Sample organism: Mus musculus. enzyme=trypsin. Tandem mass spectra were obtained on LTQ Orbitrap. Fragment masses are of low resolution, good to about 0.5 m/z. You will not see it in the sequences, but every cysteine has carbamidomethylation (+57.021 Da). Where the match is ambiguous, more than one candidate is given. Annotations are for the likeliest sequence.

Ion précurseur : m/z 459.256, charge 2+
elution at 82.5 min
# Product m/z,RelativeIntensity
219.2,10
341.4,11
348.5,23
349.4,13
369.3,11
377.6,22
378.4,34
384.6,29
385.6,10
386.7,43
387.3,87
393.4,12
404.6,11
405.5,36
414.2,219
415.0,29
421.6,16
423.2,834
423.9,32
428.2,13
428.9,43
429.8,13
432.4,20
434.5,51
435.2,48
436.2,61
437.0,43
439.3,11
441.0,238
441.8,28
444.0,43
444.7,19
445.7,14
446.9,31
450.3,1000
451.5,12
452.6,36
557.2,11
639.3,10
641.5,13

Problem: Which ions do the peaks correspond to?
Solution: none

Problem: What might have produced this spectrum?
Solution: MSSR(+6)TAPR(+6)
Probability correct: 85%

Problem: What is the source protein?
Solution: 5-hydroxyisourate hydrolase (Urah, A0A0A0MQC3), residues 1 to 8.

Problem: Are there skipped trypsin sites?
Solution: No, none.